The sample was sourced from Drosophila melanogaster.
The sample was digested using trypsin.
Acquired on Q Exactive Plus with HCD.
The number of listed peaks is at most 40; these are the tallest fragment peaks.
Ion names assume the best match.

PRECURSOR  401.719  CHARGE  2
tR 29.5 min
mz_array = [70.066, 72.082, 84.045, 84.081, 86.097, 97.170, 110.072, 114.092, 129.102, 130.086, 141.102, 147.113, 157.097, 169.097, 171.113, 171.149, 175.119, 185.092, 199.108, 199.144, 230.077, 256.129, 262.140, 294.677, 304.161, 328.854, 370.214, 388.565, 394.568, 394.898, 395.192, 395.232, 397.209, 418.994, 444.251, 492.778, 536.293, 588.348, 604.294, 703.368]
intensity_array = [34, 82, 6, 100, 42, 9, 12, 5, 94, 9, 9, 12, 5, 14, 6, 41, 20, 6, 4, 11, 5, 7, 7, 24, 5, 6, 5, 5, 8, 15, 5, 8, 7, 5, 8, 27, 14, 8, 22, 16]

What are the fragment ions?
y_1 +K 147.113 | y_2 +D 262.140 | y_5 +DNI 604.294 | y_6 +V 703.368 | b_2 +VV 199.144 | y_1-H2O 129.102 | y_1-NH3 130.086 | a_2 171.149 | imm. V 72.082 | imm. K-NH3 84.081 | imm. L/I 86.097

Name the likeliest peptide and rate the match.
1) VVDNIDK - 0.95

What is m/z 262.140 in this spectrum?
The peak at m/z 262.140 is the ion y_2, which here means the last 2 residues (DK), charge 1+.

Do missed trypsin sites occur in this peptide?
No, none.

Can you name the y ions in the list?
y1, y2, y5 and y6.

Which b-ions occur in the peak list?
b2.